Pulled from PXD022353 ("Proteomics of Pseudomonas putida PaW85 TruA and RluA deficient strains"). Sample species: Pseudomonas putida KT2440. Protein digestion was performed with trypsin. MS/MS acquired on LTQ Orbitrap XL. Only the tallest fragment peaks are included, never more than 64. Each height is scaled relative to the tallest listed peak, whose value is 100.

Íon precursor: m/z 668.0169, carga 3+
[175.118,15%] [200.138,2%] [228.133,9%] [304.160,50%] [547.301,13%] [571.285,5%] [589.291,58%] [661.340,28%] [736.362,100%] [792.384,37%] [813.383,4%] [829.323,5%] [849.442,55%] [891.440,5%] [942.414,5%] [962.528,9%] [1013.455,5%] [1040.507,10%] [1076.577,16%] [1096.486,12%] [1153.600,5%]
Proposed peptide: GASGQAVQNLNILFGLDER - 99%
PTMs: none; Calculated monoisotopic mass: 2001.0280 Da; Precursor error: +0.5 ppm; Matched intensity: 75%; Backbone bonds with an ion: 9 of 18; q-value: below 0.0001; Protein match: N-acetyl-gamma-glutamyl-phosphate reductase 1 (argC1, Q88QQ6); Protein positions: 316-334; Organism: Pseudomonas putida
Assignments: 175.118 is y1+; 200.138 is internal VQ-CO; 228.133 is internal VQ; 304.160 is y2+; 571.285 is b7+; 589.291 is y5+; 736.362 is y6+; 813.383 is b9+; 849.442 is y7+; 962.528 is y8+; 1040.507 is b11+; 1076.577 is y9+; 1153.600 is b12+